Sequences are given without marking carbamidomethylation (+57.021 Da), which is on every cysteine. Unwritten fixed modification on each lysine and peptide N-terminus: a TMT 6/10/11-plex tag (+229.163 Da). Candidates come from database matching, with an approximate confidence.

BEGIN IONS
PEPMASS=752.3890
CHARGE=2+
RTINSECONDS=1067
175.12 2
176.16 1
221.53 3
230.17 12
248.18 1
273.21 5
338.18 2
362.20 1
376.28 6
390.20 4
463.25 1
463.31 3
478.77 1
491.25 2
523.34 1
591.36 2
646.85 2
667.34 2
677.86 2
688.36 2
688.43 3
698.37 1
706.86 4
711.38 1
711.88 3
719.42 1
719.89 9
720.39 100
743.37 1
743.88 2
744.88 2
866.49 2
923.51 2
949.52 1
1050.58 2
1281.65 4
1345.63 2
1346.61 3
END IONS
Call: CTM[Oxidation]FQQSK
Confidence in the match: very likely
Not ruled out: none
Chemical formula: C58[13C]8H108N14[15N]2O19S2
Mass error: +0.5 ppm
Explained intensity: 69%
Bonds covered: 7 of 7
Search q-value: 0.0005
Organism: Oceanidesulfovibrio marinus
Stretches of unproven order: none
Peaks accounted for: p-CH4SO++ 720.39, tag ion 230.17, y1+ 376.28, b1+ 390.20, y2+ 463.31, b2+ 491.25, y7-CH4SO+ 1050.58, y5+ 866.49, y3+ 591.36, a1+ 362.20, y6-CH4SO+ 949.52, a2+ 463.25, y4+ 719.42

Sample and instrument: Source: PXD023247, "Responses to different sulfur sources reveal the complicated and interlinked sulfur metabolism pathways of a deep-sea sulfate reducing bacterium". The sample is from Oceanidesulfovibrio marinus. Sample conditions: run type: fraction series; strain: CS1; material: cells. Protein cleavage by trypsin. The spectra come from Q Exactive Plus, and fragmentation was by HCD.